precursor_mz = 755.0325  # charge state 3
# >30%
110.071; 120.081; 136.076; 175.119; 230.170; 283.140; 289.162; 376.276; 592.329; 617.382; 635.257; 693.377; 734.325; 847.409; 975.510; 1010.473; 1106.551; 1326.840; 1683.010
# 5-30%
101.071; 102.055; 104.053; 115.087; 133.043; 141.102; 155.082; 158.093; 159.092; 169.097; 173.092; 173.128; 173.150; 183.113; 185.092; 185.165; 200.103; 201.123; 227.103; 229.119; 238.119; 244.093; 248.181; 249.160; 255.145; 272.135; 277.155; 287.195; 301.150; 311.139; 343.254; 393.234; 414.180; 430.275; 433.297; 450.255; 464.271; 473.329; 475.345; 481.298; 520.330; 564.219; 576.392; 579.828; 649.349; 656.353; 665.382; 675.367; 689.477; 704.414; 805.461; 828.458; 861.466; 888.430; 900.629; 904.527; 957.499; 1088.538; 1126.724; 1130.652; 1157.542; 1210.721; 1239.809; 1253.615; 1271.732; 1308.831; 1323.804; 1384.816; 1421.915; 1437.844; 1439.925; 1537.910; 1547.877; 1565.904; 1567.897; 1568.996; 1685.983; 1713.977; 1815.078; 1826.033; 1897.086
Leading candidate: [+229.1629]-YAQTPANMFYIVAC[+57.0215]DNR
Match probability: 99%
Mods: a TMT 6/10/11-plex tag on the N-terminus and carbamidomethylation on C14
Monoisotopic mass: 2262.0764 Da
Intensity explained: 54%
Backbone bonds with an ion: 14 of 16
Source protein: Non-secretory ribonuclease (RNASE2, P10153)
Position in protein: 125-141
Species: Homo sapiens
Order not fixed by the main ion series: P5-A6, C14-D15
Peak assignments:
101.071  Imm-Q
104.053  Imm-M
120.081  Imm-F
133.043  Imm-C(cam)
136.076  Imm-Y
141.102  int. PA-28
158.093  y1-17
169.097  int. PA
175.119  y1
200.103  int. AQ
230.170  tag ion
249.160  int. YI-28
272.135  y2-17
277.155  int. YI
283.140  int. PAN
289.162  y2
301.150  int. AQT
311.139  int. FY
393.234  b1
414.180  int. PANM
464.271  b2
564.219  y4
592.329  b3
635.257  y5
665.382  a4
675.367  b4-18
693.377  b4
734.325  y6
847.409  y7
861.466  b6
957.499  b7-18
975.510  b7
1010.473  y8
1088.538  b8-18
1106.551  b8
1157.542  y9
1253.615  b9

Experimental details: Species: Homo sapiens. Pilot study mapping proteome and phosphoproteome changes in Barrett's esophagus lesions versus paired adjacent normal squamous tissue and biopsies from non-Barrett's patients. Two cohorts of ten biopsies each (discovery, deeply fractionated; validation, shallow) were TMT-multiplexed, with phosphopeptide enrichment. The sample: material: esophageal biopsy; multiplexed: Barrett's esophagus, paired adjacent normal and non-Barrett's control biopsies. Protein digestion was performed with trypsin. Tandem mass spectra were obtained on Q Exactive HF-X. Fragment m/z values are singly charged equivalents where a charge could be assigned, and as recorded otherwise.